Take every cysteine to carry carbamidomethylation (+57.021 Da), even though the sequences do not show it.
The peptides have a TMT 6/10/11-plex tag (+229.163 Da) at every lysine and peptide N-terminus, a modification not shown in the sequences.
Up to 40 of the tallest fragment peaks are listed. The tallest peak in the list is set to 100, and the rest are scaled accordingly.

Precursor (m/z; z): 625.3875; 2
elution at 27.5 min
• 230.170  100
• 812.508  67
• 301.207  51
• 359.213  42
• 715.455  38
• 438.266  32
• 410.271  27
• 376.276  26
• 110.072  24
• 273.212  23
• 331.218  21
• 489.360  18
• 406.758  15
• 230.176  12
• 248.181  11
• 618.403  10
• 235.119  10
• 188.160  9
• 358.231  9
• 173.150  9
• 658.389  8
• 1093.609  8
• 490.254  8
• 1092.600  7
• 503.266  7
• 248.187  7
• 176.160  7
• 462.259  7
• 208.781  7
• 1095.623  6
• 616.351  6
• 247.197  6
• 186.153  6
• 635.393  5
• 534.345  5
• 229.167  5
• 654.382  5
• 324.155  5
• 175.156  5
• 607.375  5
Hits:
1. AHPPELK (near certain)
Elemental formula: C52[13C]8H98N12[15N]2O14; Precursor mass error: +0.7 ppm; Bonds covered: 6 of 6; Neutral mass: 1248.760 Da
Marked peaks: 230.170 is intact tag, 812.508 is y5, 301.207 is b1, 715.455 is y4, 438.266 is b2, 410.271 is a2, 376.276 is y1, 110.072 is immonium H, 273.212 is a1, 489.360 is y2, 406.758 is y5 2+, 618.403 is y3, 235.119 is internal HP, 358.231 is y4 2+, 324.155 is internal PPE

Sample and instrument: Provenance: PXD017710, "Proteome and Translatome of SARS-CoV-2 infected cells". The sample was sourced from Homo sapiens. The digest was prepared with trypsin. For these measurements the instrument was Q Exactive HF and fragmentation was done by HCD.